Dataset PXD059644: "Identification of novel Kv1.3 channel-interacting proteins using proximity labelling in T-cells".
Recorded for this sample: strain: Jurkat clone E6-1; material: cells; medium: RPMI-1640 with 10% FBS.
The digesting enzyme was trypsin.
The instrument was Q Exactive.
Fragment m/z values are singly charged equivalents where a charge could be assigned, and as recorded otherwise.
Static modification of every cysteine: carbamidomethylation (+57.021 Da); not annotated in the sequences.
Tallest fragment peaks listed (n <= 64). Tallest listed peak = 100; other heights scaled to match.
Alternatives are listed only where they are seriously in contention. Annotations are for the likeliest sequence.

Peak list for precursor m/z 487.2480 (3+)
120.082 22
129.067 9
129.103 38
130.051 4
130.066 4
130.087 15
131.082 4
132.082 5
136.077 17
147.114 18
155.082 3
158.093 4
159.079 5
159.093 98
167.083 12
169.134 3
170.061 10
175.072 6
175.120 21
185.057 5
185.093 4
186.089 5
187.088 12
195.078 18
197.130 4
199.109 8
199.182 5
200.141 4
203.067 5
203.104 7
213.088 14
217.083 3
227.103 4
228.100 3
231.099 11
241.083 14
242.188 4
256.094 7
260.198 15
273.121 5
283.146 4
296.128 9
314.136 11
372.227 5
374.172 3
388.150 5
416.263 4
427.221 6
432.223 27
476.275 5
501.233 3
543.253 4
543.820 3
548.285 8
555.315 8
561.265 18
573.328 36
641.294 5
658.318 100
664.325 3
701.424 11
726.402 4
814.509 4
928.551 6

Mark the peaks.
147.114 y1 +K; 260.198 y2 +L; 476.275 y4 +SE; 573.328 y5 +P; 701.424 y6 +K; 814.509 y7 +L; 928.551 y8 +N; 543.820 y10 2+ +SA; 129.103 y1-H2O; 130.087 y1-NH3; 242.188 y2-H2O; 555.315 y5-H2O; 241.083 b2-H2O; 231.099 a2

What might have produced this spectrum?
* EEDSANLKPSELK (0.99)

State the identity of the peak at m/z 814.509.
m/z 814.509 is assigned as y7, that is, the last 7 residues (LKPSELK), charge 1+.